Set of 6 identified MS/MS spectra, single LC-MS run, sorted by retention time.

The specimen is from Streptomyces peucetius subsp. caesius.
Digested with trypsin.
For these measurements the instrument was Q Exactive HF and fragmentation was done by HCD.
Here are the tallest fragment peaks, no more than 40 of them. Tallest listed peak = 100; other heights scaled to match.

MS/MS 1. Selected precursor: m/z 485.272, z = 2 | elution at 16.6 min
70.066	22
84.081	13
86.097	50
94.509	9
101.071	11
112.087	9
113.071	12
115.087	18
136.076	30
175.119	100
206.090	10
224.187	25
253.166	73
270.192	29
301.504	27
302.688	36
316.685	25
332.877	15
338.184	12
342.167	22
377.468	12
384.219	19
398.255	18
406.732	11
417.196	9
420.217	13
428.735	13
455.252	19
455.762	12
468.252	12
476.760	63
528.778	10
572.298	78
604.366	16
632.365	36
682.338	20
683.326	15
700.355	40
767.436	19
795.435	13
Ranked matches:
1. IRQPHYR (confidence 99%)
Assignments: 175.119: y1 | 572.298: y4 | 253.166: b2-NH3 | 476.760: prec-NH3++ | 86.097: imm. L/I | 700.355: y5 | 632.365: b5 | 136.076: imm. Y | 270.192: b2 | 316.685: b5++ | 342.167: y5-NH3++ | 70.066: imm. P | 767.436: a6 | 398.255: b3 | 683.326: y5-NH3 | 795.435: b6 | 420.217: y6-NH3++ | 428.735: y6++ | 338.184: y2 | 101.071: imm. Q | 112.087: imm. R-NH3

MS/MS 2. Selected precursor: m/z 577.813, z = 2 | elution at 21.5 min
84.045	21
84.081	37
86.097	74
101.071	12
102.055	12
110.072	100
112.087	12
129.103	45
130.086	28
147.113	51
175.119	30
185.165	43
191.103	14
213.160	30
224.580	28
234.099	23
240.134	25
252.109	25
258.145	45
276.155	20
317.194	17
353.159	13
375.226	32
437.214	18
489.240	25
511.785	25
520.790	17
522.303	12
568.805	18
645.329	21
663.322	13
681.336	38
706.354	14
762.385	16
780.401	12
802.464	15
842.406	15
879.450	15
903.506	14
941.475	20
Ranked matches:
1. GGHTSQLVVEK (confidence 99%)
Assignments: 110.072: imm. H | 86.097: imm. L/I | 147.113: y1 | 258.145: y2-H2O | 129.103: y1-H2O | 185.165: int LV-CO | 681.336: b7 | 84.081: imm. K-NH3 | 375.226: y3 | 213.160: int LV | 130.086: y1-NH3 | 252.109: b3 | 511.785: y9-H2O++ | 234.099: b3-H2O | 84.045: imm. E-H2O | 276.155: y2 | 568.805: prec-H2O++ | 520.790: y9++ | 762.385: b8-H2O | 802.464: y7 | 903.506: y8 | 353.159: b4 | 663.322: b7-H2O | 101.071: imm. Q | 102.055: imm. E | 780.401: b8

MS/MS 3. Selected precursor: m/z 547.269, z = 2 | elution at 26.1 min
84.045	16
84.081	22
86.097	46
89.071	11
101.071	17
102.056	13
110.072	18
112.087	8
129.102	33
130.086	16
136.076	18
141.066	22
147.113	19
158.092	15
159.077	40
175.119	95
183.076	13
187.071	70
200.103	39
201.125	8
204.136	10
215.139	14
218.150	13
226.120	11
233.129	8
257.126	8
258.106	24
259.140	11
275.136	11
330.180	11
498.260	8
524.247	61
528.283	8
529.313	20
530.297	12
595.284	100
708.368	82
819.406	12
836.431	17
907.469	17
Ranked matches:
1. GEAQLAGYER (confidence 99%)
Assignments: 595.284: y5 | 175.119: y1 | 708.368: y6 | 187.071: b2 | 524.247: y4 | 86.097: imm. L/I | 159.077: a2 | 200.103: int AQ | 258.106: b3 | 136.076: imm. Y | 907.469: y8 | 101.071: imm. Q | 836.431: y7 | 84.045: imm. E-H2O | 158.092: y1-NH3 | 102.056: imm. E | 819.406: y7-NH3 | 112.087: imm. R-NH3

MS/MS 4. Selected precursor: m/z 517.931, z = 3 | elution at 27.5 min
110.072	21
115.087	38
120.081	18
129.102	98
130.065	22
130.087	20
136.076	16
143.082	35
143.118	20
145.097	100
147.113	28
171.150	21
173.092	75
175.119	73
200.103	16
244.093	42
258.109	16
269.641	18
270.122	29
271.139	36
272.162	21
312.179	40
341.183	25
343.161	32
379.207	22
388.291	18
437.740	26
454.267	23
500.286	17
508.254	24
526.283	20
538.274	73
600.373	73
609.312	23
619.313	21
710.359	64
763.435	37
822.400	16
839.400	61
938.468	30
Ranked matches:
1. TAVVDQVETAPEHR (confidence 99%)
Assignments: 145.097: a2 | 173.092: b2 | 175.119: y1 | 538.274: y4 | 710.359: y6 | 839.400: y7 | 244.093: int DQ | 312.179: y2 | 343.161: int VDQ | 938.468: y8 | 609.312: y5 | 272.162: b3 | 110.072: imm. H | 269.641: y4++

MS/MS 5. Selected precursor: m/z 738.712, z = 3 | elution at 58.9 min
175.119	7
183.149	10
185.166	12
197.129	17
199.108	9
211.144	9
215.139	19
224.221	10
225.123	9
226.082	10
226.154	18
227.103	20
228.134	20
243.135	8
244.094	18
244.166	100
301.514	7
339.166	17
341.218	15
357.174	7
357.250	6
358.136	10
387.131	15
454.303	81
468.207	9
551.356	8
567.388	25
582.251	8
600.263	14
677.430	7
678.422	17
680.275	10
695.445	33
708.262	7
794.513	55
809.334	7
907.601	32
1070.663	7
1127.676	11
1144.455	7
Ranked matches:
1. ELNENPEC[Carbamidomethyl]TGYIVQLPLPK (confidence 99%)
Assignments: 244.166: y2 | 454.303: y4 | 794.513: y7 | 695.445: y6 | 907.601: y8 | 567.388: y5 | 227.103: int PE | 228.134: int LN | 215.139: a2 | 244.094: int NE | 226.154: y2-H2O | 678.422: y6-NH3 | 339.166: b3-H2O | 387.131: int PEC[Carbamidomethyl] | 341.218: int IVQ | 600.263: b5 | 1127.676: y10 | 183.149: int LP-CO | 226.082: int NE-H2O | 358.136: int NEN | 211.144: int LP | 199.108: int PE-CO | 225.123: b2-H2O | 468.207: b4-H2O | 582.251: b5-H2O | 243.135: b2 | 1144.455: b10 | 357.174: b3 | 708.262: int PEC[Carbamidomethyl]TGY | 809.334: b7-NH3 | 1070.663: y9 | 357.250: y3

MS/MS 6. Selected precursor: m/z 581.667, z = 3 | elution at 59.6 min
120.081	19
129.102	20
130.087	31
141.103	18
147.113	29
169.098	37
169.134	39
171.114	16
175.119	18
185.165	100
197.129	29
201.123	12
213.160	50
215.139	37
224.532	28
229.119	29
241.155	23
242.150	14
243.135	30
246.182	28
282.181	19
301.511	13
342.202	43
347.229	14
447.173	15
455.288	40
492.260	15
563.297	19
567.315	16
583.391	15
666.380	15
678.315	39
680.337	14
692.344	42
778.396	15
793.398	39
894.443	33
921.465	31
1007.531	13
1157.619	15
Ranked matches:
1. LVELIPALTTSEETVK (confidence 99%)
Assignments: 185.165: a2 | 213.160: b2 | 342.202: b3 | 692.344: y6 | 455.288: b4 | 793.398: y7 | 169.098: int PA | 215.139: int LT | 894.443: y8 | 130.087: y1-NH3 | 243.135: int EL | 147.113: y1 | 229.119: int VE | 197.129: int LT-H2O | 246.182: y2 | 129.102: y1-H2O | 282.181: int IPA | 141.103: int PA-CO | 1157.619: y11-H2O | 447.173: int TSEE | 347.229: y3 | 1007.531: y9 | 201.123: int TV